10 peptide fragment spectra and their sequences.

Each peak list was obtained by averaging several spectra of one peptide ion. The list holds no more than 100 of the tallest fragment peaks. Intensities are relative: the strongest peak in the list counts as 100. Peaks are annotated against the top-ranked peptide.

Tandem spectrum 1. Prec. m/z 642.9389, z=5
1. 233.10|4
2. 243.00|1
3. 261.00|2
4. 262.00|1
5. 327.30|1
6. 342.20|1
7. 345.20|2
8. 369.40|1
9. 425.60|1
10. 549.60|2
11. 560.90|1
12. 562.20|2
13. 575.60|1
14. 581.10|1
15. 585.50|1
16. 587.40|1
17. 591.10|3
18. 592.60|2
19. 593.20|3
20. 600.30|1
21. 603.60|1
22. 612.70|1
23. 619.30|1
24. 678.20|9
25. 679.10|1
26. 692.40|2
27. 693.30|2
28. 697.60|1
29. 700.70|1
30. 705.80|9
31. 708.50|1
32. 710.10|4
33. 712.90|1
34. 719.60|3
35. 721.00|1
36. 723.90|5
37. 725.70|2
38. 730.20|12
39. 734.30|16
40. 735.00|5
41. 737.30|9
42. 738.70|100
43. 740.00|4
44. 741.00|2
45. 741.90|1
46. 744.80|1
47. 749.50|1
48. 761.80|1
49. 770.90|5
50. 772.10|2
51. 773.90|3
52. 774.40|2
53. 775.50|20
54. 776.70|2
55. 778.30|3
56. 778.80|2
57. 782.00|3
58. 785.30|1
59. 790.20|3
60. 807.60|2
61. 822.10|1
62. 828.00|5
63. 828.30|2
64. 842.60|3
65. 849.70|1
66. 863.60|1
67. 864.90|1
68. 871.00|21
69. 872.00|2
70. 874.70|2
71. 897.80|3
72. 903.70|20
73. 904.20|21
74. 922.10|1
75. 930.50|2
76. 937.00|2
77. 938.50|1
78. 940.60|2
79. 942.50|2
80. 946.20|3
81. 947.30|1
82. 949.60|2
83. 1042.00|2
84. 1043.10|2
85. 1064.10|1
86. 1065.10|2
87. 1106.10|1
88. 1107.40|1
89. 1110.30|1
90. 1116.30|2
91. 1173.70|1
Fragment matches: 737.30: y6, 692.40: y12(2+), 773.90: y13(2+), 842.60: y14(2+), 562.20: y14(3+), 871.00: y15(2+), 705.80: y18(3+), 903.70: y23(3+), 233.10: a2
Shortlist: {"LFNQVEIRPEMIGHYLGEFSITYKPTK": 0.99}
Modified residues: none
Molecular formula: C149H228N36O41S
Calculated monoisotopic mass: 3209.6583 Da
Explained intensity: 18%
Bonds covered: 7 of 26

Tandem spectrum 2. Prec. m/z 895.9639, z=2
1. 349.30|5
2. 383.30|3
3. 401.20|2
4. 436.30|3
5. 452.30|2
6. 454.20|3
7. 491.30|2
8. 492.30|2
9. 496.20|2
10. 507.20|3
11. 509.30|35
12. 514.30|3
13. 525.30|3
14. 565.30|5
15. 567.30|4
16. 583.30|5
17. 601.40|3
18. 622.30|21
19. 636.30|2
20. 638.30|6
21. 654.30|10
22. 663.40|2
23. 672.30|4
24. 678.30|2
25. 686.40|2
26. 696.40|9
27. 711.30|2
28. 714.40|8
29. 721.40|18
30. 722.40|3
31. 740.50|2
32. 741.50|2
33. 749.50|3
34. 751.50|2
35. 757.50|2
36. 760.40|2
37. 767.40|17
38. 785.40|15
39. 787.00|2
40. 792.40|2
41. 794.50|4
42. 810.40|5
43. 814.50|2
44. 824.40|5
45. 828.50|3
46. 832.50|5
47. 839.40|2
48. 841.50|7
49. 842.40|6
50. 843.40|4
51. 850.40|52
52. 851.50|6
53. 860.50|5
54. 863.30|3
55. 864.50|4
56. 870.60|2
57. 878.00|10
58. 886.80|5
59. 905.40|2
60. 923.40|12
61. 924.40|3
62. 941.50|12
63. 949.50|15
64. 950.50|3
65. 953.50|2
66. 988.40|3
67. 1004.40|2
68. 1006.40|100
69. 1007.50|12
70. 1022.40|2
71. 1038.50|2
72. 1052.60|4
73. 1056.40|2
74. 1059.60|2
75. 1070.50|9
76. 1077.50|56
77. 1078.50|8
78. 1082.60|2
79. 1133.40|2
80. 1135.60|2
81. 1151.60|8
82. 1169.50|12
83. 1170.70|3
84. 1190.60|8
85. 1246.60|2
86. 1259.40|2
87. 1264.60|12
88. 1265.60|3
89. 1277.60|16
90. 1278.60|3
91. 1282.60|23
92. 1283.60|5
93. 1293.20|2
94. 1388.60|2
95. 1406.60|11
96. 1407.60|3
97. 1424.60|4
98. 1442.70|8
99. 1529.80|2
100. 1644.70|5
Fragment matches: 509.30: y4, 622.30: y5, 721.40: y6, 850.40: y7, 949.50: y8, 1006.40: y9, 1077.50: y10, 1190.60: y11, 1277.60: y12, 1406.60: y13, 760.40: y14(2+), 839.40: y16(2+), 514.30: b5, 601.40: b6, 714.40: b7, 785.40: b8, 842.40: b9, 941.50: b10, 1070.50: b11, 1169.50: b12, 1282.60: b13, 1442.70: b14, 1529.80: b15, 1644.70: b16, 988.40: y9-18, 1388.60: y13-18, 496.20: b5-18, 583.30: b6-18, 696.40: b7-18, 767.40: b8-18, 824.40: b9-18, 923.40: b10-18, 1052.60: b11-18, 1151.60: b12-18, 1264.60: b13-18, 722.40: y6 M+1, 843.40: b9 M+1, 851.50: y7 M+1, 924.40: b10-18 M+1, 950.50: y8 M+1, 1007.50: y9 M+1, 1078.50: y10 M+1, 1170.70: b12 M+1, 1265.60: b13-18 M+1, 1278.60: y12 M+1, 1283.60: b13 M+1, 1407.60: y13 M+1
Shortlist: {"LSAIESLAGVEVLC[Carbamidomethyl]SDK": 0.99}
Modified residues: carbamidomethylation on C14
Molecular formula: C76H131N19O28S
Calculated monoisotopic mass: 1789.9132 Da
Explained intensity: 78%
Bonds covered: 15 of 16
Species: Schizosaccharomyces pombe

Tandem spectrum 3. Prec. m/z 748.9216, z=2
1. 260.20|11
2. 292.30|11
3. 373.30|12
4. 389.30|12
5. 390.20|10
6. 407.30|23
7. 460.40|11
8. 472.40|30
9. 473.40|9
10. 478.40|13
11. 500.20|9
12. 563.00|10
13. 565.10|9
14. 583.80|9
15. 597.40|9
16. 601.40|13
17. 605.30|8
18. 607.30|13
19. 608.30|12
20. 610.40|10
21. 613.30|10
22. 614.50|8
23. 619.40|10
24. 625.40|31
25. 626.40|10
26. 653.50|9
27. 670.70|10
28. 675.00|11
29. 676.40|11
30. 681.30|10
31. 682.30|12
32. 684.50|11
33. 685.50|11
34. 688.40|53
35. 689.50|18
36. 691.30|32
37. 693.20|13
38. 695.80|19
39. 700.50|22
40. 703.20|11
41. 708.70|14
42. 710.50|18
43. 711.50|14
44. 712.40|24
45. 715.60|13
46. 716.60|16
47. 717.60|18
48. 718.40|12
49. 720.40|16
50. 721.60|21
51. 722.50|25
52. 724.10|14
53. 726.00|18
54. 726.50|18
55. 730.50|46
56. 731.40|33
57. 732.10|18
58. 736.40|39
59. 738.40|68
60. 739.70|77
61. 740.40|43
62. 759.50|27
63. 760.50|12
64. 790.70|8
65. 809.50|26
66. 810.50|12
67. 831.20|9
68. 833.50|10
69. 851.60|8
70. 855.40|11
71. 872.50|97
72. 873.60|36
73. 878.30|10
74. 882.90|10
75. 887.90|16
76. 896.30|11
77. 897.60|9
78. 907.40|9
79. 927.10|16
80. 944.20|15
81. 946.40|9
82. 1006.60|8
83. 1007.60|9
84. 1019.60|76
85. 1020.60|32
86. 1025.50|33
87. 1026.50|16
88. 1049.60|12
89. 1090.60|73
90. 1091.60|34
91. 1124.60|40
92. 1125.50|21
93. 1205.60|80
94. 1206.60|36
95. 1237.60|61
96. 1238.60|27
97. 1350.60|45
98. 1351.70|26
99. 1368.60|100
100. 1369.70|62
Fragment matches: 260.20: y2, 373.30: y3, 472.40: y4, 601.40: y5, 688.40: y6, 759.50: y7, 872.50: y8, 1019.60: y9, 1090.60: y10, 1205.60: y11, 1368.60: y12, 407.30: b3, 625.40: b5, 738.40: b6, 809.50: b7, 1025.50: b9, 1124.60: b10, 1237.60: b11, 1350.60: b12, 607.30: b5-18, 720.40: b6-18, 739.70: precursor-18(2+), 473.40: y4 M+1, 626.40: b5 M+1, 689.50: y6 M+1, 760.50: y7 M+1, 810.50: b7 M+1, 873.60: y8 M+1, 1020.60: y9 M+1, 1026.50: b9 M+1, 1091.60: y10 M+1, 1125.50: b10 M+1, 1206.60: y11 M+1, 1238.60: b11 M+1, 1369.70: y12 M+1
Shortlist: {"KYDAFIASEVLIK": 0.99}
Modified residues: none
Molecular formula: C71H113N15O20
Calculated monoisotopic mass: 1495.8286 Da
Explained intensity: 58%
Bonds covered: 12 of 12

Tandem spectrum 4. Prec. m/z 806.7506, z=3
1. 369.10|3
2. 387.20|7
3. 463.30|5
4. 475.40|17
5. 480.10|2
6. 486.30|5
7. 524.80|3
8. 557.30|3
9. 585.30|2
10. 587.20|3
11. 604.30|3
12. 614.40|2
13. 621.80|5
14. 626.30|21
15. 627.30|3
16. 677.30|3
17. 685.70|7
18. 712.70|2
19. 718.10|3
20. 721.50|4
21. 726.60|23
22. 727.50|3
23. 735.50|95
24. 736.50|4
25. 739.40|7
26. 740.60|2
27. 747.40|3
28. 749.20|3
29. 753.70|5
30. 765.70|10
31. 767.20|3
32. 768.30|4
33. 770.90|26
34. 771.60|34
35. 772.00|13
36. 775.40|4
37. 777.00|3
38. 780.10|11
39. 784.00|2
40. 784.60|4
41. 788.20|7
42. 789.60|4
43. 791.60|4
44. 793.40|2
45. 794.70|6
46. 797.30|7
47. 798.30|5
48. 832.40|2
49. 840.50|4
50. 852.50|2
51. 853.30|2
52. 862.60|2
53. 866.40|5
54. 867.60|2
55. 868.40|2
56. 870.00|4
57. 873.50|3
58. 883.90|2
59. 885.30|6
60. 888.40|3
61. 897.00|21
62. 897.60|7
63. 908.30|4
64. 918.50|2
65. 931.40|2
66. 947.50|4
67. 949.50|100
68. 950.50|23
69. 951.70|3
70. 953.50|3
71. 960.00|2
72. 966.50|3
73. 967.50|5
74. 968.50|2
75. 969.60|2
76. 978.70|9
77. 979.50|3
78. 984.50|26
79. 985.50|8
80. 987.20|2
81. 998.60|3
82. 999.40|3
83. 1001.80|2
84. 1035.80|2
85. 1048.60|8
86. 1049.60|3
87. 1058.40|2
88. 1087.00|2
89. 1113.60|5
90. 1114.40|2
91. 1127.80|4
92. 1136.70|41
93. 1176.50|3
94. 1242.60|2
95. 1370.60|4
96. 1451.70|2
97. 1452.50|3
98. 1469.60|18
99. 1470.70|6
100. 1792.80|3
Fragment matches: 463.30: y4, 626.30: y5, 739.40: y6, 852.50: y7, 949.50: y8, 475.40: y8(2+), 1048.60: y9, 604.30: b5, 984.50: b9, 1113.60: b10, 557.30: b10(2+), 1242.60: b11, 621.80: b11(2+), 1370.60: b12, 1469.60: b13, 735.50: b13(2+), 840.50: b15(2+), 897.00: b16(2+), 978.70: b17(2+), 1087.00: b19(2+), 1136.70: b20(2+), 587.20: b5-17, 966.50: b9-18, 967.50: b9-17, 1451.70: b13-18, 726.60: b13-18(2+), 627.30: y5 M+1, 740.60: y6 M+1, 950.50: y8 M+1, 968.50: b9-17 M+1, 985.50: b9 M+1, 1114.40: b10 M+1, 1470.70: b13 M+1
Shortlist: {"QPQYSPLAVEEQVPLIYC[Carbamidomethyl]GVK": 0.99}
Modified residues: carbamidomethylation on C18
Molecular formula: C110H172N26O33S
Calculated monoisotopic mass: 2417.2301 Da
Explained intensity: 61%
Bonds covered: 12 of 20
Species: Schizosaccharomyces pombe

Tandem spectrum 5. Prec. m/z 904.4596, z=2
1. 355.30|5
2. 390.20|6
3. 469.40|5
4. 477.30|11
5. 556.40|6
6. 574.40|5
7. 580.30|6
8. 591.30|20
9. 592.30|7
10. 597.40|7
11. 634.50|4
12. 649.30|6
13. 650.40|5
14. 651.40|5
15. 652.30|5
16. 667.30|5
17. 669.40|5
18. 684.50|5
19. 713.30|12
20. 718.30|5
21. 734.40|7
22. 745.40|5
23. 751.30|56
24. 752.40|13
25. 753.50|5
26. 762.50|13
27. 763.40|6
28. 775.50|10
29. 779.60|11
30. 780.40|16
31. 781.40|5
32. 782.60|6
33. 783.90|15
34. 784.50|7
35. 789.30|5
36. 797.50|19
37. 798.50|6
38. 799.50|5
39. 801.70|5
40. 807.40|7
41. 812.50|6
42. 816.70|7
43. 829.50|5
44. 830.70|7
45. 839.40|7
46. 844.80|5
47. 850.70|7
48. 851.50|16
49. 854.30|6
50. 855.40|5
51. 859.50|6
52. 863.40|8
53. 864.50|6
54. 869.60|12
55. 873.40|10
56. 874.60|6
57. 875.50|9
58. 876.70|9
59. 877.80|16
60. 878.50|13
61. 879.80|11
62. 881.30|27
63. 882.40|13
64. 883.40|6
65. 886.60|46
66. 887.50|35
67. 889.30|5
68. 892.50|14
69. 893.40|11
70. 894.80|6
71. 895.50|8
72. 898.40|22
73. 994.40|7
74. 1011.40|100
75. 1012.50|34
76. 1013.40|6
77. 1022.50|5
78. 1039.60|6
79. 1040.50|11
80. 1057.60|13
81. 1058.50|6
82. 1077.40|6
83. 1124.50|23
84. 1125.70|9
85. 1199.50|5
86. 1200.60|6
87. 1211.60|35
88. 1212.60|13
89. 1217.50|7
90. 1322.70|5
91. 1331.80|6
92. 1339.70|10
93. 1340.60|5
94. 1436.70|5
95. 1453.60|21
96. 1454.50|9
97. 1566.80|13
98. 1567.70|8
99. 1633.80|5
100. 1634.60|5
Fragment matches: 390.20: y3, 477.30: y4, 591.30: y5, 751.30: y6, 898.40: y7, 1011.40: y8, 1124.50: y9, 1211.60: y10, 1339.70: y11, 1453.60: y12, 1566.80: y13, 783.90: y13(2+), 355.30: b3, 469.40: b4, 597.40: b5, 684.50: b6, 797.50: b7, 1057.60: b9, 1217.50: b10, 1331.80: b11, 1633.80: b14, 881.30: y7-17, 994.40: y8-17, 1322.70: y11-17, 1436.70: y12-17, 580.30: b5-17, 667.30: b6-17, 780.40: b7-17, 892.50: b8-18, 1039.60: b9-18, 1040.50: b9-17, 1200.60: b10-17, 895.50: precursor-18(2+), 592.30: y5 M+1, 752.40: y6 M+1, 781.40: b7-17 M+1, 798.50: b7 M+1, 882.40: y7-17 M+1, 1012.50: y8 M+1, 1058.50: b9 M+1, 1125.70: y9 M+1, 1212.60: y10 M+1, 1340.60: y11 M+1, 1454.50: y12 M+1, 1567.70: y13 M+1
Shortlist: {"LQINQSIIFC[Carbamidomethyl]NSTNR": 0.99}
Modified residues: carbamidomethylation on C10
Molecular formula: C76H126N24O25S
Calculated monoisotopic mass: 1806.9047 Da
Explained intensity: 58%
Bonds covered: 12 of 14
Species: Schizosaccharomyces pombe

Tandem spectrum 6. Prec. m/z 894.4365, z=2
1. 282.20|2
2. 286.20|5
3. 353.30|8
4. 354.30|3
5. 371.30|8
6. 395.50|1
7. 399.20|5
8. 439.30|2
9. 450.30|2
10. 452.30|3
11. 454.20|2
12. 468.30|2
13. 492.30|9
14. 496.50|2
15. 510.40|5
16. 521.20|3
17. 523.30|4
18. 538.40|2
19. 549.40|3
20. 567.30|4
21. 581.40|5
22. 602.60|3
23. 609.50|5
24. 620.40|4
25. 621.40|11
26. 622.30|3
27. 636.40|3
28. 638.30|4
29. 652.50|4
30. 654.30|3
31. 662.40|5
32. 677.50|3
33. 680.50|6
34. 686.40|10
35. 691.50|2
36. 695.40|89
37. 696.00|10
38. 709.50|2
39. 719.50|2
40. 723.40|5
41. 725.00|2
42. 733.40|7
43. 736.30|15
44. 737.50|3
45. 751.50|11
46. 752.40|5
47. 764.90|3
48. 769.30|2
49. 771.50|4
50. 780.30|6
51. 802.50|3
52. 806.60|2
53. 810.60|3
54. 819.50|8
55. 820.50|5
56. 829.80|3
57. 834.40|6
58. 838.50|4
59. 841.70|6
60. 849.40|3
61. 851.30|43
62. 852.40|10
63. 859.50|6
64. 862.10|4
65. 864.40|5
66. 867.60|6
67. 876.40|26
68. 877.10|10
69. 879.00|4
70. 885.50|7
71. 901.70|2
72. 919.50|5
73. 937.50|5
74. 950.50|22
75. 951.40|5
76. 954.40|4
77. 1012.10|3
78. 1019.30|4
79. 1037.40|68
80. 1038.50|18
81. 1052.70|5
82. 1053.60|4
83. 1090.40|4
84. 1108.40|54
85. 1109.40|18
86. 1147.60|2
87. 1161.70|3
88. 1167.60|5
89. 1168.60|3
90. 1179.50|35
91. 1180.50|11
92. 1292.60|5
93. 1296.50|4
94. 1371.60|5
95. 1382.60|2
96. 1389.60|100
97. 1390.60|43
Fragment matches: 492.30: y4, 621.40: y5, 736.30: y6, 851.30: y7, 950.50: y8, 1037.40: y9, 1108.40: y10, 1179.50: y11, 1292.60: y12, 1389.60: y13, 695.40: y13(2+), 399.20: b4, 609.50: b6, 680.50: b7, 751.50: b8, 838.50: b9, 937.50: b10, 1052.70: b11, 1167.60: b12, 1296.50: b13, 834.40: y7-17, 1090.40: y10-18, 1371.60: y13-18, 686.40: y13-18(2+), 662.40: b7-18, 733.40: b8-18, 919.50: b10-18, 371.30: a4, 468.30: a5, 622.30: y5 M+1, 752.40: b8 M+1, 852.40: y7 M+1, 951.40: y8 M+1, 1038.50: y9 M+1, 1053.60: b11 M+1, 1109.40: y10 M+1, 1168.60: b12 M+1, 1180.50: y11 M+1, 1390.60: y13 M+1
Shortlist: {"LDGLPLAASVDDESTER": 0.99}
Modified residues: none
Molecular formula: C74H122N20O31
Calculated monoisotopic mass: 1786.8585 Da
Explained intensity: 73%
Bonds covered: 10 of 16
Species: Schizosaccharomyces pombe

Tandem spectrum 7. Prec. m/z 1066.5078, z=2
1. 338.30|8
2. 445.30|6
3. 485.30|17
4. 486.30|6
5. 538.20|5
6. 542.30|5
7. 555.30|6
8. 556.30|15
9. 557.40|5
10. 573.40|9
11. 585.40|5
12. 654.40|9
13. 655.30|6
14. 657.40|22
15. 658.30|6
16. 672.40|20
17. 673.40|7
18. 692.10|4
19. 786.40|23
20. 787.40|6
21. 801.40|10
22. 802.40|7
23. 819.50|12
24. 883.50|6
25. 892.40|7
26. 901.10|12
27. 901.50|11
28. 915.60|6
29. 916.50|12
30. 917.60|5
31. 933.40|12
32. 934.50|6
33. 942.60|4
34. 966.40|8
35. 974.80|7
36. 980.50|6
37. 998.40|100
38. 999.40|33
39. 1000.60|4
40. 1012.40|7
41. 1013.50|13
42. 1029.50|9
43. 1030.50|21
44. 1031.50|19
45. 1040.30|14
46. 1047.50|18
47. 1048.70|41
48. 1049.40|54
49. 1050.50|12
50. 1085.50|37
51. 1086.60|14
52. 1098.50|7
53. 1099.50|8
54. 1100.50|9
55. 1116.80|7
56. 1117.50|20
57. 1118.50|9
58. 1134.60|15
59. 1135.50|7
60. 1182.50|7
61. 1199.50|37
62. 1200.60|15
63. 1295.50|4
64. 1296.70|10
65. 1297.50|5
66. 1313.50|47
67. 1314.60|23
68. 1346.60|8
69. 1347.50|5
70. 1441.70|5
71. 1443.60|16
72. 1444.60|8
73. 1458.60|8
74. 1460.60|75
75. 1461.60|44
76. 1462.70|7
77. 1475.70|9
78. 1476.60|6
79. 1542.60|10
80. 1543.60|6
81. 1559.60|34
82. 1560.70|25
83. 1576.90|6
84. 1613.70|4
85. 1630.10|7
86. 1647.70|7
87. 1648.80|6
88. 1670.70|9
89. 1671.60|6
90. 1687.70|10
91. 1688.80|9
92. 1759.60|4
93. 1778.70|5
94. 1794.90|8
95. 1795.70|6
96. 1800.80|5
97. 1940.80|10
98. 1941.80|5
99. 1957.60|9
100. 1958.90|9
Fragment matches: 338.30: y2, 485.30: y3, 657.40: y5, 786.40: y6, 901.50: y7, 998.40: y8, 1085.50: y9, 1199.50: y10, 1313.50: y11, 1460.60: y12, 1559.60: y13, 1687.70: y14, 1800.80: y15, 901.10: y15(2+), 445.30: b4, 573.40: b5, 672.40: b6, 819.50: b7, 933.40: b8, 1047.50: b9, 1134.60: b10, 1346.60: b12, 1475.70: b13, 1647.70: b15, 1794.90: b16, 538.20: y4-18, 883.50: y7-18, 980.50: y8-18, 1182.50: y10-17, 1295.50: y11-18, 1443.60: y12-17, 1542.60: y13-17, 1670.70: y14-17, 555.30: b5-18, 654.40: b6-18, 801.40: b7-18, 915.60: b8-18, 916.50: b8-17, 1029.50: b9-18, 1030.50: b9-17, 1117.50: b10-17, 1458.60: b13-17, 1940.80: b17-17, 556.30: y4 or b5-17, 486.30: y3 M+1, 658.30: y5 M+1, 673.40: b6 M+1, 787.40: y6 M+1, 917.60: b8-17 M+1, 934.50: b8 M+1, 999.40: y8 M+1, 1086.60: y9 M+1, 1118.50: b10-17 M+1, 1135.50: b10 M+1, 1200.60: y10 M+1, 1314.60: y11 M+1, 1347.50: b12 M+1, 1444.60: y12-17 M+1, 1461.60: y12 M+1, 1476.60: b13 M+1, 1543.60: y13-17 M+1, 1560.70: y13 M+1, 1648.80: b15 M+1, 1671.60: y14-17 M+1, 1688.80: y14 M+1, 1941.80: b17-17 M+1
Shortlist: {"SPFLQVFNNSPDETAFYR": 0.99}
Modified residues: none
Molecular formula: C98H138N24O30
Calculated monoisotopic mass: 2131.0011 Da
Explained intensity: 75%
Bonds covered: 13 of 17
Species: Schizosaccharomyces pombe

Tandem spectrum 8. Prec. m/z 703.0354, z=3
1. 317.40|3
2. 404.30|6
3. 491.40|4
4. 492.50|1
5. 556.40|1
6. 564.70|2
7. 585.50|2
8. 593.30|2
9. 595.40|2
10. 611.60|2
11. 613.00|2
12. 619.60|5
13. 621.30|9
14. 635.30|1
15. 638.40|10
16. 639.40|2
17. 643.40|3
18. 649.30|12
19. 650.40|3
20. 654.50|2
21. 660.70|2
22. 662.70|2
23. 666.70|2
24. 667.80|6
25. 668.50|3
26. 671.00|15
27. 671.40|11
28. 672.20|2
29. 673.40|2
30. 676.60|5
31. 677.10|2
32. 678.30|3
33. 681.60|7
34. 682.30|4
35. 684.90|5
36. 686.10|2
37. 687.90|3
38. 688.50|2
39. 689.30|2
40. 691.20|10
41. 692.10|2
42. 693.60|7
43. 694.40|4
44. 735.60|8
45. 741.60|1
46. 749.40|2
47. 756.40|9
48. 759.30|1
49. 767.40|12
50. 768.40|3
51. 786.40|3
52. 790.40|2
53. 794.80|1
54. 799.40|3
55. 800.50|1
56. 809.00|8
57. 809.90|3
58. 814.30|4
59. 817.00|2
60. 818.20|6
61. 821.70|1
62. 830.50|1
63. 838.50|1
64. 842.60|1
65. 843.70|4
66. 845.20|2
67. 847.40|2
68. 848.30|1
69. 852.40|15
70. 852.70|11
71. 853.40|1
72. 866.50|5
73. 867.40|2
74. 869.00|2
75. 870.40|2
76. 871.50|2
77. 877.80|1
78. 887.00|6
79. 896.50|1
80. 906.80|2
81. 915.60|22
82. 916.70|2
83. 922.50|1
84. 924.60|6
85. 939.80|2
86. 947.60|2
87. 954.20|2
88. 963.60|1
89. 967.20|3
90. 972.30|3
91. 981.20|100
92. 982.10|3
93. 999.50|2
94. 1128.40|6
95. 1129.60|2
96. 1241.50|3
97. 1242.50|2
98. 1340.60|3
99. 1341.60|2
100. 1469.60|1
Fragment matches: 404.30: y4, 638.40: y6, 767.40: y7, 866.50: y8, 954.20: y18(2+), 671.40: b7, 799.40: b8, 1340.60: b13, 671.00: b13(2+), 735.60: b14(2+), 809.00: b15(2+), 852.70: b16(2+), 924.60: b18(2+), 981.20: b19(2+), 887.00: b17-18(2+), 915.60: b18-18(2+), 643.40: a7, 621.30: b12(2+) or y6-17, 639.40: y6 M+1, 800.50: b8 M+1, 867.40: y8 M+1, 1341.60: b13 M+1
Shortlist: {"ISGLSNVQAEELVEFSSGIK": 0.99}
Modified residues: none
Molecular formula: C92H151N23O33
Calculated monoisotopic mass: 2106.0845 Da
Explained intensity: 52%
Bonds covered: 10 of 19
Species: Schizosaccharomyces pombe

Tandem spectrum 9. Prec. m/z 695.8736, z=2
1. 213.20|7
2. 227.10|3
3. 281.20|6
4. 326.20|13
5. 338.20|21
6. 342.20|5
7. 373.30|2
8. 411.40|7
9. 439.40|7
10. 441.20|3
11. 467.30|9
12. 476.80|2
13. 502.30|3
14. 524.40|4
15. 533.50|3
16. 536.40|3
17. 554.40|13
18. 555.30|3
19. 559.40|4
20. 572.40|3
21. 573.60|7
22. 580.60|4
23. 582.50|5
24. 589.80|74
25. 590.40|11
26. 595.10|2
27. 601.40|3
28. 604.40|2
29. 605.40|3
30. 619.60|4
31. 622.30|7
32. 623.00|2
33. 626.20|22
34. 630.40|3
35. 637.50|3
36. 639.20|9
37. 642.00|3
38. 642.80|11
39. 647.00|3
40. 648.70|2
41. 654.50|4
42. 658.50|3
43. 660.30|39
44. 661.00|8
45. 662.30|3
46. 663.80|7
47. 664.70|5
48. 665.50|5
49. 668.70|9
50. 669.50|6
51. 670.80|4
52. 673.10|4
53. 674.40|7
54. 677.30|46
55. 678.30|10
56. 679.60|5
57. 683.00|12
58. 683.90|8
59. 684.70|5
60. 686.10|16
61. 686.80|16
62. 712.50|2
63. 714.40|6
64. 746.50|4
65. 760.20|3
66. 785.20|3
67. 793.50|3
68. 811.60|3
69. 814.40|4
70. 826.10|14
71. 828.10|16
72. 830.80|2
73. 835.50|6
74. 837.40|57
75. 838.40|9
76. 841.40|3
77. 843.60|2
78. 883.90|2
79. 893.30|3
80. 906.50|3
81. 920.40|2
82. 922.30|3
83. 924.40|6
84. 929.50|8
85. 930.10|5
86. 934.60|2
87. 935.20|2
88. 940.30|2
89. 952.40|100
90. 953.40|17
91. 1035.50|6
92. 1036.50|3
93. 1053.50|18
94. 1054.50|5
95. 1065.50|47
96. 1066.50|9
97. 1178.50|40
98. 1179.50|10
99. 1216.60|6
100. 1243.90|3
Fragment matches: 338.20: y2, 467.30: y3, 677.30: y5, 837.40: y6, 952.40: y7, 1065.50: y8, 1178.50: y9, 589.80: y9(2+), 639.20: y10(2+), 213.20: b2, 326.20: b3, 439.40: b4, 554.40: b5, 714.40: b6, 1053.50: b9, 1216.60: b10, 660.30: y5-17, 536.40: b5-18, 793.50: b7-18, 906.50: b8-18, 1035.50: b9-18, 411.40: a4, 686.80: precursor-18(2+), 555.30: b5 M+1, 678.30: y5 M+1, 838.40: y6 M+1, 953.40: y7 M+1, 1036.50: b9-18 M+1, 1054.50: b9 M+1, 1066.50: y8 M+1, 1179.50: y9 M+1
Shortlist: {"IVLLDC[Carbamidomethyl]PLEYR": 0.99}
Modified residues: carbamidomethylation on C6
Molecular formula: C63H103N15O18S
Calculated monoisotopic mass: 1389.7326 Da
Explained intensity: 64%
Bonds covered: 9 of 10
Species: Schizosaccharomyces pombe

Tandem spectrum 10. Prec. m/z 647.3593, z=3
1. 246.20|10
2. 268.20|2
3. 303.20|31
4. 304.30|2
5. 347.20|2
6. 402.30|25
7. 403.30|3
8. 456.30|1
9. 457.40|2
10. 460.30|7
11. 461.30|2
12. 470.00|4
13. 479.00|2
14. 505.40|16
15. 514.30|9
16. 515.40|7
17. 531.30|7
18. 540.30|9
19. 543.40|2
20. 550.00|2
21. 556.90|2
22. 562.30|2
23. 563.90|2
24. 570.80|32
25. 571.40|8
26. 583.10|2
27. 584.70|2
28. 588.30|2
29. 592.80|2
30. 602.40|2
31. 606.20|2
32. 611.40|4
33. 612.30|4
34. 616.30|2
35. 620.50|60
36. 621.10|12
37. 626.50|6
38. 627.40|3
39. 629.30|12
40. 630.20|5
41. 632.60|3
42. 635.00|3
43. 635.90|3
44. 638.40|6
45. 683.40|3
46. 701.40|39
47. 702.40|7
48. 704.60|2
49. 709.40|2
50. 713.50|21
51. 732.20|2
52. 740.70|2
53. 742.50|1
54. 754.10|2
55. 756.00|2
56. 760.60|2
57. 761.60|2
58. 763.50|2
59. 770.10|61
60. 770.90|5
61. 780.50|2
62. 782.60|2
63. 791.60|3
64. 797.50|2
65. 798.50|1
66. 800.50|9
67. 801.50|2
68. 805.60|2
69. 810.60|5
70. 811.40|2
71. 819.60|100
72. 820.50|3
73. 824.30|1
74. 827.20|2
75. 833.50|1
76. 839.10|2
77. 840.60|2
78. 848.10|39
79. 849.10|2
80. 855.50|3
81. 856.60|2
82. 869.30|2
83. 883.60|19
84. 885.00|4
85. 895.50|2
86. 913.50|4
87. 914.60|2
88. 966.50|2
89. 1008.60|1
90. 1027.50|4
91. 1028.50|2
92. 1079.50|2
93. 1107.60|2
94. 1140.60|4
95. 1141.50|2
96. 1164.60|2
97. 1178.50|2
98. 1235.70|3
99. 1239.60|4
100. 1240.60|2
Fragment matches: 246.20: y2, 303.20: y3, 402.30: y4, 701.40: y7, 800.50: y8, 913.50: y9, 460.30: b4, 531.30: b5, 855.50: b8, 1027.50: b10, 1140.60: b11, 570.80: b11(2+), 620.50: b12(2+), 713.50: b14(2+), 770.10: b15(2+), 819.60: b16(2+), 848.10: b17(2+), 883.60: b18(2+), 683.40: y7-18, 505.40: b10-18(2+), 514.30: b10(2+) or b5-17, 403.30: y4 M+1, 461.30: b4 M+1, 702.40: y7 M+1, 801.50: y8 M+1, 856.60: b8 M+1, 914.60: y9 M+1, 1028.50: b10 M+1, 1141.50: b11 M+1
Shortlist: {"M[Oxidation]QAIAPNLTALVGELVGAR": 0.99}
Modified residues: oxidation on M1
Molecular formula: C84H146N24O26S
Calculated monoisotopic mass: 1939.0561 Da
Explained intensity: 72%
Bonds covered: 11 of 18
Species: Schizosaccharomyces pombe

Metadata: Taxonomy: Schizosaccharomyces pombe. Which fragmentation method? CID. Fragment tolerance: 0.5 m/z.